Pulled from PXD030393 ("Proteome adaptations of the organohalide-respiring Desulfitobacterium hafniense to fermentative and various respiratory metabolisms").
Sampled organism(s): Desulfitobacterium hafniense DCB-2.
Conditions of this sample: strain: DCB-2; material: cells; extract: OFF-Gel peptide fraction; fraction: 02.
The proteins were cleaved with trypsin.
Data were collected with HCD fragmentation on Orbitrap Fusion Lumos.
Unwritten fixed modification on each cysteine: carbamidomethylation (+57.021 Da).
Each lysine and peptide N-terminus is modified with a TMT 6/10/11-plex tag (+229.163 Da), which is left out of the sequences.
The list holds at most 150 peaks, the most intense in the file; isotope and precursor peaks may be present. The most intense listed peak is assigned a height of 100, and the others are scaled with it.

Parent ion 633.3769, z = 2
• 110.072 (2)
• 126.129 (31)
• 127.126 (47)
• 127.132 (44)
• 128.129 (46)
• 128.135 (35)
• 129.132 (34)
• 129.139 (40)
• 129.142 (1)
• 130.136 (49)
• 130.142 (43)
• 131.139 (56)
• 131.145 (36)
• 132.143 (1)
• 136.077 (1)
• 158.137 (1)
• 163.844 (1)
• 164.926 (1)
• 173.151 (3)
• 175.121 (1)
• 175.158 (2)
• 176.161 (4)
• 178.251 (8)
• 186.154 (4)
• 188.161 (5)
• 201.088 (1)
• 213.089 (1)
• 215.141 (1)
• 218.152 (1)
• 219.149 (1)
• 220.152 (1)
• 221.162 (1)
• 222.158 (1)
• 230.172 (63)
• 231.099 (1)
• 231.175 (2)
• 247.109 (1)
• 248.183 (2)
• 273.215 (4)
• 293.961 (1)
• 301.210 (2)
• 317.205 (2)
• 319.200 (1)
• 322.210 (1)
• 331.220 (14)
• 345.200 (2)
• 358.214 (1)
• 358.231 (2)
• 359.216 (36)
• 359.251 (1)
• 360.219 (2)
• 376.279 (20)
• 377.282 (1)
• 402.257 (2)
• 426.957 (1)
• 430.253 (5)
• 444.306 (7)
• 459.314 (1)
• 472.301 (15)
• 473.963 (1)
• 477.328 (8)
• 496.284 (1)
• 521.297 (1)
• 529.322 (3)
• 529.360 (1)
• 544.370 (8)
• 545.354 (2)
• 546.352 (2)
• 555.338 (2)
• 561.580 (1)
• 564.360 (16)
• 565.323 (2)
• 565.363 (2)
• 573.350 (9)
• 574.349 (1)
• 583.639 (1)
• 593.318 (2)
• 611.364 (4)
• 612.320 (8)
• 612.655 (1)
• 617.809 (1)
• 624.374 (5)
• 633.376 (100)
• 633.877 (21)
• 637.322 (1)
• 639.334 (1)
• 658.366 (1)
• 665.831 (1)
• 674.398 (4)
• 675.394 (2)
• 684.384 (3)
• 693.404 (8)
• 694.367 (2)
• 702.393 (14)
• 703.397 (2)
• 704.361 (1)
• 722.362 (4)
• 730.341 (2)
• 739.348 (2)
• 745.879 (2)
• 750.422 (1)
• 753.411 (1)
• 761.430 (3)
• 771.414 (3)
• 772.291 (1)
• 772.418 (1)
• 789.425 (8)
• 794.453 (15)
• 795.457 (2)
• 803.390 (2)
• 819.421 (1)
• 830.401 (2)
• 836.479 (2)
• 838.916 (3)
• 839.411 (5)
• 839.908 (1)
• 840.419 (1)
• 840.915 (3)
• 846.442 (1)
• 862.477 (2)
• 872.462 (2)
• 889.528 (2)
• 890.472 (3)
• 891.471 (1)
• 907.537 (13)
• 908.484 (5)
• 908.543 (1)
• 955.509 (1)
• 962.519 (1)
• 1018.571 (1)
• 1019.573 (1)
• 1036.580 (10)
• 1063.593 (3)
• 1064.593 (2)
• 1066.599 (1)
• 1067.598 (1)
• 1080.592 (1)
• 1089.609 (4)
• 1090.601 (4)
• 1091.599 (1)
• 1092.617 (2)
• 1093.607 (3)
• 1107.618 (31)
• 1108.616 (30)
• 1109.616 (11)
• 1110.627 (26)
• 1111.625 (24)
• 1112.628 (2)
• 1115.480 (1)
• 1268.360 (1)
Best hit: ELTESTK [very strong]
PTMs: only the fixed ones | Formula: C49[13C]8H98N10[15N]2O19 | Calculated monoisotopic mass: 1264.7280 Da | Precursor error: +8.9 ppm | Matched intensity: 74% | Bond coverage: 6 of 6 | Protein: aminodeoxychorismate synthase (Dhaf_4443, B8FVP6) | Taxon: Desulfitobacterium hafniense
Peak annotations: tag reporter 126.129; tag reporter 127.126; tag reporter 127.132; tag reporter 128.129; tag reporter 128.135; tag reporter 129.132; tag reporter 129.139; tag reporter 129.142; tag reporter 130.136; tag reporter 130.142; tag reporter 131.139; tag reporter 131.145; tag reporter 13C 132.143; internal TE-H2O 213.089; internal LT 215.141; tag ion 230.172; internal TE 231.099; tag ion 13C 231.175; a1 331.220; b1 359.216; y1-NH3 359.251; b1 13C 360.219; y1 376.279; y1 13C 377.282; a2 444.306; y2-H2O 459.314; b2 472.301; y2 477.328; a3 545.354; y3-H2O 546.352; b3-H2O 555.338; y3 564.360; y3 13C 565.363; b3 573.350; b3 13C 574.349; parent-H2O 2+ 624.374; parent 2+ 633.376; parent 2+ 13C 633.877; a4 674.398; y4-H2O 675.394; b4-H2O 684.384; y4 693.404; b4 702.393; b4 13C 703.397; a5 761.430; b5-H2O 771.414; b5-H2O 13C 772.418; b5 789.425; y5 794.453; y5 13C 795.457; a6 862.477; b6-H2O 872.462; y6-H2O 889.528; b6 890.472; b6 13C 891.471; y6 907.537; y6 13C 908.543